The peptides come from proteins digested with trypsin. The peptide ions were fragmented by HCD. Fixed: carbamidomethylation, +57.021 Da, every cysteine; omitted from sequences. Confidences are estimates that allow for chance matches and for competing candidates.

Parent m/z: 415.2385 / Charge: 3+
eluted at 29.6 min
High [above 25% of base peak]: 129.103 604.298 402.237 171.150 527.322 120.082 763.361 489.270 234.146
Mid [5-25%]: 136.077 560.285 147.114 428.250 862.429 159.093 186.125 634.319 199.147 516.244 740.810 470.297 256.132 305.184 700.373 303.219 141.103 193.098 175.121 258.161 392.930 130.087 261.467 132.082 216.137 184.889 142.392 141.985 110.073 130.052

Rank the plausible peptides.
GKIEVLDSPASK (confident)

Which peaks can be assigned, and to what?
y1	147.11
y2	234.15
y3	305.18
y4	402.24
y5	489.27
y6	604.30
b2	186.13
b4	428.25
b5	527.32
y1-H2O	129.10
y1-NH3	130.09
y2-H2O	216.14
b3-H2O^2	141.10
int. SPA	256.13
int. KIEV	470.30

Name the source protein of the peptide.
NOP protein chaperone 1 (NOPCHAP1, Q8N5I9), residues 171 to 182.

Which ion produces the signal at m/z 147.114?
mz=147.114; ion=y1; description=the last residue (K), charge 1+